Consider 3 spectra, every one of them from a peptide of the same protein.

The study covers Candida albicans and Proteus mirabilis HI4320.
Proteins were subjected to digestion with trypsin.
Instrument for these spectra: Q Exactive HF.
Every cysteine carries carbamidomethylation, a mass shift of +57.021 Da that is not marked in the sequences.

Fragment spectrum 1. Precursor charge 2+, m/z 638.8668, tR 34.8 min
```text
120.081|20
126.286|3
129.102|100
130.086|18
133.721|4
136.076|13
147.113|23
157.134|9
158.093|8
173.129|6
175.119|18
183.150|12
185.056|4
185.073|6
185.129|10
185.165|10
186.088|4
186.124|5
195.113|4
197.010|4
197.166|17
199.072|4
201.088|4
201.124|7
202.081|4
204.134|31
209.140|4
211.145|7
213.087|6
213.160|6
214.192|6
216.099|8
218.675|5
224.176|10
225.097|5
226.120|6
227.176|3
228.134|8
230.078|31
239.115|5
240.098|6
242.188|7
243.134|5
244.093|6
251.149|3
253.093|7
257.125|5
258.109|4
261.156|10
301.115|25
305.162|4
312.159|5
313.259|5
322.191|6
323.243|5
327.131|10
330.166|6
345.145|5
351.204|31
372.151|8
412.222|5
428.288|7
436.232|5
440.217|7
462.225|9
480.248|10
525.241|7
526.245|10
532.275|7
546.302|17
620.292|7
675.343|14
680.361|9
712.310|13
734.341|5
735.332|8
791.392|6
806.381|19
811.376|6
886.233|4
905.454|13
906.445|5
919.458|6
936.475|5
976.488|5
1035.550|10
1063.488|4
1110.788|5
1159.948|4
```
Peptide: KIVQQSLEFGK
Probability: 99%
Matched peaks: F immonium = 120.081 | y1-H2O = 129.102 | y1-NH3 = 130.086 | y1 = 147.113 | y2-H2O = 186.124 | y2 = 204.134 | a2 = 214.192 | b2-H2O = 224.176 | b2 = 242.188 | a3 = 313.259 | b3-H2O = 323.243 | int. SLE = 330.166 | y3 = 351.204 | y4 = 480.248 | y6 = 680.361 | y7-NH3 = 791.392 | y8-NH3 = 919.458 | y8 = 936.475 | y9 = 1035.550

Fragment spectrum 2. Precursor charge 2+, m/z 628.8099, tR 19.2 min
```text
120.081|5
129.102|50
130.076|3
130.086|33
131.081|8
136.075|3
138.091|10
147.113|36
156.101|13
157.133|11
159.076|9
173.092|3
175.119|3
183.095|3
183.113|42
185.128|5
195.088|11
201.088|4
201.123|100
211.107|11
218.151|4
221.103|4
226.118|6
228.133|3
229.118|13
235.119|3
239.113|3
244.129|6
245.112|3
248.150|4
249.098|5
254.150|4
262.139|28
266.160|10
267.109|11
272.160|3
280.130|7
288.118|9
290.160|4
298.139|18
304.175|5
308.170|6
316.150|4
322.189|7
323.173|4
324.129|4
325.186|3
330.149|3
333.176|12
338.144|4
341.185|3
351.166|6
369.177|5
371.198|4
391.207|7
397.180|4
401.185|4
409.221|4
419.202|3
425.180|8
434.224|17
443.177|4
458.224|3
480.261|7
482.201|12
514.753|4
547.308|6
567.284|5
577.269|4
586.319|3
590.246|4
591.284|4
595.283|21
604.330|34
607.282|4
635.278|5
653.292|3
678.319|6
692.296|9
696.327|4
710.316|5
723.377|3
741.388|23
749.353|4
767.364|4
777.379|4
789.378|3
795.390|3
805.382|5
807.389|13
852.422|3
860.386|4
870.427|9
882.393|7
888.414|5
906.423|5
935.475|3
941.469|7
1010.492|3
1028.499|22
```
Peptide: EVSAEHGLTADK
Probability: 99%
Matched peaks: y1-H2O = 129.102 | y1-NH3 = 130.086 | int. SA-CO = 131.081 | y1 = 147.113 | int. SA = 159.076 | int. TA = 173.092 | int. HG = 195.088 | int. AE = 201.088 | a2 = 201.123 | b2-H2O = 211.107 | b2 = 229.118 | int. EH-CO = 239.113 | y2-H2O = 244.129 | y2-NH3 = 245.112 | int. EH-H2O = 249.098 | int. GLT-H2O = 254.150 | y2 = 262.139 | int. EH = 267.109 | int. GLT = 272.160 | int. SAE = 288.118 | b3-H2O = 298.139 | int. HGL = 308.170 | b3 = 316.150 | int. EHG = 324.129 | y3 = 333.176 | int. AEH = 338.144 | b4-H2O = 369.177 | y7++ = 371.198 | int. HGLT = 409.221 | int. SAEH = 425.180 | y4 = 434.224 | y10++ = 514.753 | y5 = 547.308 | y6-H2O = 586.319 | y6 = 604.330 | b6-H2O = 635.278 | b6 = 653.292 | b7-H2O = 692.296 | b7 = 710.316 | y7-H2O = 723.377 | y7 = 741.388 | b8-H2O = 805.382 | y8-H2O = 852.422 | y8 = 870.427 | b9-H2O = 906.423 | y9 = 941.469 | y10-H2O = 1010.492 | y10 = 1028.499

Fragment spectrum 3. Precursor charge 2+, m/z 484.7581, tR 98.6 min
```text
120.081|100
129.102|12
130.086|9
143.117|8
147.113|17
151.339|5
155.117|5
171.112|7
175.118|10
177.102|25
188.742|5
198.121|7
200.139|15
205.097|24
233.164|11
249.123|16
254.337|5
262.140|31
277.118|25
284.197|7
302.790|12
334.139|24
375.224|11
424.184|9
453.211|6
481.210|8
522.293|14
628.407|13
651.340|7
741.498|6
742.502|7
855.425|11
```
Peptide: LGFEFIDK
Probability: 99%
Matched peaks: F immonium = 120.081 | y1-H2O = 129.102 | y1-NH3 = 130.086 | a2 = 143.117 | y1 = 147.113 | b2 = 171.112 | int. GF-CO = 177.102 | int. GF = 205.097 | int. FE-CO = 249.123 | y2 = 262.140 | int. FE = 277.118 | int. GFE = 334.139 | y3 = 375.224 | int. FEF = 424.184 | int. GFEF = 481.210 | y4 = 522.293 | y5 = 651.340 | y7 = 855.425

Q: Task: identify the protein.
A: Acetyltransferase (PMI3461, B4F2M8, Proteus mirabilis).

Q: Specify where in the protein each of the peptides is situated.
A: EVSAEHGLTADK (30-41), KIVQQSLEFGK (109-119), LGFEFIDK (144-151).

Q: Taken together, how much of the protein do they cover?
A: 31/169 residues (18%).